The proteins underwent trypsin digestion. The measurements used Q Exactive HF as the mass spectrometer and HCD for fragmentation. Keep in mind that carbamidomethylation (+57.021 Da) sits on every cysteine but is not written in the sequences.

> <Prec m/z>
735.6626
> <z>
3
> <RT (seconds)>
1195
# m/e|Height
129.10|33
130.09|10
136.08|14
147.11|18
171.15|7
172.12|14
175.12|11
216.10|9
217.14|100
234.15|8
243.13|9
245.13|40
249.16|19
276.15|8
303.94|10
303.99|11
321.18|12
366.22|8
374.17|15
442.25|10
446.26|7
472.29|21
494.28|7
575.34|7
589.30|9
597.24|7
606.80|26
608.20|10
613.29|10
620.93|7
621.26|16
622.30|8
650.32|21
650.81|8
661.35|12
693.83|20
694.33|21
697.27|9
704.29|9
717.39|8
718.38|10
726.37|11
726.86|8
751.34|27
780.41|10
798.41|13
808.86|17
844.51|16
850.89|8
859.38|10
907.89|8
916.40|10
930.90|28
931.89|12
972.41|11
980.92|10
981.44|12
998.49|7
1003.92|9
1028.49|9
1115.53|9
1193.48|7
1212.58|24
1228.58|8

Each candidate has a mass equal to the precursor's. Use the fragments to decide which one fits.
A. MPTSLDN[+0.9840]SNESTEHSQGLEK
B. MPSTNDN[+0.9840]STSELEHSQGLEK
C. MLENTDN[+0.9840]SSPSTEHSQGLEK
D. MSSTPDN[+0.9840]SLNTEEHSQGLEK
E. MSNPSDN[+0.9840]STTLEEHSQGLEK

Candidate C: MLENTDN[+0.9840]SSPSTEHSQGLEK. The b and y ions that match come to 7 for A, 5 for B, 19 for C, 5 for D and 5 for E.

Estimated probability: 0.95
Matched peaks: 129.10 y1-18 | 130.09 y1-17 | 147.11 y1 | 216.10 int(NT) | 217.14 a2 | 243.13 int(LE) | 245.13 b2 | 276.15 y2 | 374.17 b3 | 446.26 y4 | 606.80 y11^2+ | 650.32 y12^2+ | 661.35 y6 | 693.83 y13^2+ | 694.33 y13^2+ iso1 | 704.29 b6 | 751.34 y14^2+ | 780.41 y7-18 | 798.41 y7 | 808.86 y15^2+ | 859.38 y16^2+ | 907.89 y17-17^2+ | 916.40 y17^2+ | 972.41 y18-17^2+ | 980.92 y18^2+ | 1028.49 y9 | 1115.53 y10 | 1212.58 y11